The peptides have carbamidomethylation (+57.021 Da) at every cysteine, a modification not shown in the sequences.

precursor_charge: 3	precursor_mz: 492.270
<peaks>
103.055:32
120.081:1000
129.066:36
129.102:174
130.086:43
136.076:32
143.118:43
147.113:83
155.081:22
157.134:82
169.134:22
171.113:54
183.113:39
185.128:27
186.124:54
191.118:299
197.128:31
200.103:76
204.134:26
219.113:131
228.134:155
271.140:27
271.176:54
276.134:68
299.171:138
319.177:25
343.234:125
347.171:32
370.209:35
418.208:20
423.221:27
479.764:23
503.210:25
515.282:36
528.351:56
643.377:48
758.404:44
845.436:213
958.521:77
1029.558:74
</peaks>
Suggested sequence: FAGAVAISDDGKPVK (99%)
Elemental formula: C66H107N17O21; Calculated monoisotopic mass: 1473.7827 Da; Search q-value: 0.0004; Source protein: Dihydroorotase (pyrC, A3DE07); Taxon: Acetivibrio thermocellus; Neutral mass: 1473.788 Da; Order not fixed by the main ion series: F1-A2, G11-K12, P13-V14
Explained peaks: {"y1": 147.113, "y3": 343.234, "y5": 528.351, "y6": 643.377, "y7": 758.404, "y8": 845.436, "y8(2+)": 423.221, "y9": 958.521, "y9(2+)": 479.764, "y10": 1029.558, "y10(2+)": 515.282, "b2": 219.113, "b3": 276.134, "b4": 347.171, "y1-H2O": 129.102, "y1-NH3": 130.086, "a2": 191.118, "a4": 319.177, "internal-AG": 129.066, "internal-AV-CO": 143.118, "internal-AI-CO": 157.134, "internal-PV-CO": 169.134, "internal-AV": 171.113, "internal-AI": 185.128, "internal-GK": 186.124, "internal-PV": 197.128, "internal-AGA": 200.103, "internal-GAV": 228.134, "internal-AGAV": 299.171, "imm(F)": 120.081}

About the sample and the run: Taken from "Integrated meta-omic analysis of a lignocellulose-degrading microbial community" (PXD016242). The sample: organism: SEM1b microbial consortium (Ruminiclostridium thermocellum, Coprothermobacter proteolyticus, Methanothermobacter thermautotrophicus and others); material: cells from culture; medium: spruce cellulose medium; time: 38 h. The enzyme used for digestion was trypsin. Spectra from Q Exactive, fragmentation method HCD.